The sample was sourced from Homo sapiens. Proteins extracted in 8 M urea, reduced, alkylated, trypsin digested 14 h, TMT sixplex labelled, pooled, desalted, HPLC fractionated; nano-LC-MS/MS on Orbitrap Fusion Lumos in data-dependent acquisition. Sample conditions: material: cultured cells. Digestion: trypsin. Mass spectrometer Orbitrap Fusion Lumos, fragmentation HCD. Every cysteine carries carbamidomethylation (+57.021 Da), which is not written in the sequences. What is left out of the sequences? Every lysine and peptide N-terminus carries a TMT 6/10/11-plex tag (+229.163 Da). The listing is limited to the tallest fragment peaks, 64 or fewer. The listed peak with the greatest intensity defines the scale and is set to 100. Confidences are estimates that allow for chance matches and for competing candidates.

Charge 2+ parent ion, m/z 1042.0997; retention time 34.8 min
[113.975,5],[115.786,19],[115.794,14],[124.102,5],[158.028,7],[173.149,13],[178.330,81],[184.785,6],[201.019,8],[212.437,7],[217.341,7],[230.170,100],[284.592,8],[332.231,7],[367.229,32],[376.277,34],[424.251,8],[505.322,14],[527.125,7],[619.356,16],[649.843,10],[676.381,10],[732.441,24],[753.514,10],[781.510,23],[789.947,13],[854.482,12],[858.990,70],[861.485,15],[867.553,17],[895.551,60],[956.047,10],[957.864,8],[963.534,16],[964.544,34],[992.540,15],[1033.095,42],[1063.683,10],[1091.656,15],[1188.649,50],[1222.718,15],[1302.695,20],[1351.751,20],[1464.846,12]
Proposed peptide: HGKNPVMELNEK
Estimated probability: 99%
Next best: n/a
Mods: only the fixed ones | Precursor error: -0.8 ppm | Intensity explained: 71% | Cleavages seen: 10 of 11 | Residues the ladder does not order: P5-V6
Peaks accounted for: 230.170 whole tag, 858.990 y11²⁺, 895.551 b4, 1188.649 y8, 1033.095 p-H2O²⁺, 376.277 y1, 367.229 b1, 732.441 y4, 781.510 b3, 1351.751 b8, 1302.695 y9, 867.553 a4, 619.356 y3, 1091.656 b6, 992.540 y6, 861.485 y5, 1222.718 b7, 505.322 y2, 789.947 b10²⁺, 854.482 b11²⁺, 1464.846 b9, 753.514 a3, 676.381 b8²⁺, 1063.683 a6, 424.251 b2